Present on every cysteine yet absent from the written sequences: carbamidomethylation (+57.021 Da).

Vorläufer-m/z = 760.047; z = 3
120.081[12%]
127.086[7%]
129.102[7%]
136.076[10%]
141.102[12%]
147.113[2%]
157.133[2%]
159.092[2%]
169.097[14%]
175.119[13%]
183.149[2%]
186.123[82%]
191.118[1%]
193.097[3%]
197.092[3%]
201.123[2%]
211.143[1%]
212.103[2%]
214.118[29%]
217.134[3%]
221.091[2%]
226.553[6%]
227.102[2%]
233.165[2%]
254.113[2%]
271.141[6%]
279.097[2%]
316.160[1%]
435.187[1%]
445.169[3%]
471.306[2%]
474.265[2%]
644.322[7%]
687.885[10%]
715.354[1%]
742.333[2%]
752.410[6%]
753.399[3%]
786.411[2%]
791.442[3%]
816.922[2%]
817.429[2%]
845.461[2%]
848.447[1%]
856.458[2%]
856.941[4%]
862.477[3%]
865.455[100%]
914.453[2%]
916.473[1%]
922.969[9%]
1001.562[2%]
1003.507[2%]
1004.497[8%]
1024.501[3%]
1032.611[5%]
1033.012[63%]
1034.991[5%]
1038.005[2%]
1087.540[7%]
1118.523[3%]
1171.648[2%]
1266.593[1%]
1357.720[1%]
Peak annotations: [(175.119, "y1"), (474.265, "y4"), (791.442, "y7"), (862.477, "y8"), (687.885, "y12++"), (752.410, "y13++"), (816.922, "y14++"), (865.455, "y15++"), (922.969, "y16++"), (1004.497, "y17++"), (1033.012, "y18++"), (214.118, "b2"), (271.141, "b3"), (1171.648, "y11-NH3"), (856.458, "y15-H2O++"), (856.941, "y15-NH3++"), (914.453, "y16-NH3++"), (1024.501, "y18-NH3++"), (197.092, "b2-NH3"), (254.113, "b3-NH3"), (186.123, "a2"), (193.097, "int GY-CO"), (221.091, "int GY"), (227.102, "int PE"), (279.097, "int YD"), (435.187, "int VGYD"), (445.169, "int EEW"), (120.081, "imm. F"), (136.076, "imm. Y"), (159.092, "imm. W"), (817.429, "y14++ isotope")]
Peptide: NVGYDPEEWRGLAFGLGIER (almost certain)
Modified residues: none | Chemical formula: C103H152N28O31 | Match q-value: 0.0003 | From protein: Phenylalanine--tRNA ligase alpha subunit (pheS, H9UCV2) | Protein positions: 289-308 | Precursor neutral mass: 2277.119 Da | Residues the ladder does not order: N1-V2, W9-L12, F14-L16, G17-E19

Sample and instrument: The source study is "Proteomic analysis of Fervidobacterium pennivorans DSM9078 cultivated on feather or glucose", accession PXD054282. Sample origin: Fervidobacterium pennivorans DSM 9078. Sample details: strain: DSM 9078; genome: CP003260. Protein digestion was performed with trypsin. Spectra were acquired on Orbitrap Exploris 480.